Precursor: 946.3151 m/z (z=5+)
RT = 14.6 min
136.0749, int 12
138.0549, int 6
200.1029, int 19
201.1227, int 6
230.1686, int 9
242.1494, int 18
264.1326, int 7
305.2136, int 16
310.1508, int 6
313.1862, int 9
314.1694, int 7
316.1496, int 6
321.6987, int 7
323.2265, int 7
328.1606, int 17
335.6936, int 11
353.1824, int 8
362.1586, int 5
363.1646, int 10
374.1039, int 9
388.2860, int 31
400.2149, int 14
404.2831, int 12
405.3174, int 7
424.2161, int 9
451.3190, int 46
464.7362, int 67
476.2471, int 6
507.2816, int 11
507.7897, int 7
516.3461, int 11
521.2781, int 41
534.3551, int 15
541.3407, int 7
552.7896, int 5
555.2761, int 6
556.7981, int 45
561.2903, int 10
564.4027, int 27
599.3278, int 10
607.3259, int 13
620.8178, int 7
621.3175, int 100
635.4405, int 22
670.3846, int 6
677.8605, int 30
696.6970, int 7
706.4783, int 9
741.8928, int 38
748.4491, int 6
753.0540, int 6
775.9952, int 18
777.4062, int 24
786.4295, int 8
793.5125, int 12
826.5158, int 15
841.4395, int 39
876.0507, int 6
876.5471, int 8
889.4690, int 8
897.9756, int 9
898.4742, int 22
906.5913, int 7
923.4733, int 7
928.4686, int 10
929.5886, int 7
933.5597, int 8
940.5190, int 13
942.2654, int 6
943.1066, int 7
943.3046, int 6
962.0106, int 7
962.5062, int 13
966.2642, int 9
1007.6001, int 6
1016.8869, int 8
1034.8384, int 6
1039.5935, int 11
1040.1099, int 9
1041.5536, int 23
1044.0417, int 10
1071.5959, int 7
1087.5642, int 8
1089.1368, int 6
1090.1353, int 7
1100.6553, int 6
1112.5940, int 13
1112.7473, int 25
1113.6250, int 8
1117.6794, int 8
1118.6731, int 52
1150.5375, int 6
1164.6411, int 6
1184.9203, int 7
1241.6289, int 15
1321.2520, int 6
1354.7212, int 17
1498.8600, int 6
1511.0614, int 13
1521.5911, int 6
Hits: {"[TMTpro]-VHEEEIAELQAQIQYAQISVEM[Oxidation]DVTK[TMTpro]PDLSAALK[TMTpro] with an M+2 precursor": "98%"}
Formula: C190[13C]21H345N45[15N]6O67S | Bonds covered: 27 of 33 | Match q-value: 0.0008 | Protein: Neurofilament light polypeptide (NEFL, P07196) | Position in protein: 226-259 | Observed mass: 4726.539 Da (M+2 peak) | Stretches of unproven order: Y15-I18, S19-V20, E21-M22, P27-D28
Annotation: 136.07 -> imm(Y), 200.10 -> int QA, 201.12 -> int IS, 242.15 -> int LQ, 305.21 -> tag ion, 313.19 -> int LQA, 314.17 -> int EIA, 316.15 -> int SVE, 328.16 -> int QAQ, 335.69 -> b3^2+, 363.16 -> int QYA, 400.21 -> b4^2+, 404.28 -> b1, 451.32 -> y1, 464.74 -> b5^2+, 476.25 -> int IQYA, 516.35 -> int TK[TMTpro]-H2O, 521.28 -> b6^2+, 534.36 -> int TK[TMTpro], 541.34 -> b2, 555.28 -> int PDLSAA, 556.80 -> b7^2+, 564.40 -> y2, 621.32 -> b8^2+, 635.44 -> y3, 670.38 -> b3, 677.86 -> b9^2+, 706.48 -> y4, 741.89 -> b10^2+, 748.45 -> int DVTK[TMTpro], 776.00 -> y9^2+, 777.41 -> b11^2+, 793.51 -> y5, 826.52 -> y10^2+, 841.44 -> b12^2+, 876.05 -> y11^2+, 876.55 -> y11^2+ M+1, 889.47 -> b13-NH3^2+, 897.98 -> b13^2+, 898.47 -> b13^2+ M+1, 906.59 -> y6, 928.47 -> b5, 933.56 -> y12^2+, 962.01 -> b14^2+, 962.51 -> b14^2+ M+1, 1041.55 -> b6, 1071.60 -> y14^2+, 1100.66 -> y8-H2O, 1112.59 -> b7, 1118.67 -> y8, 1164.64 -> y16^2+, 1241.63 -> b8, 1354.72 -> b9

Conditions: The origin of the sample is Homo sapiens. Conditions of this sample: run type: fraction series; material: spinal cord tissue; extract: high-pH reversed-phase peptide fraction; fraction: 86. Proteins were subjected to digestion with trypsin. Instrument and fragmentation method: Orbitrap Astral, HCD.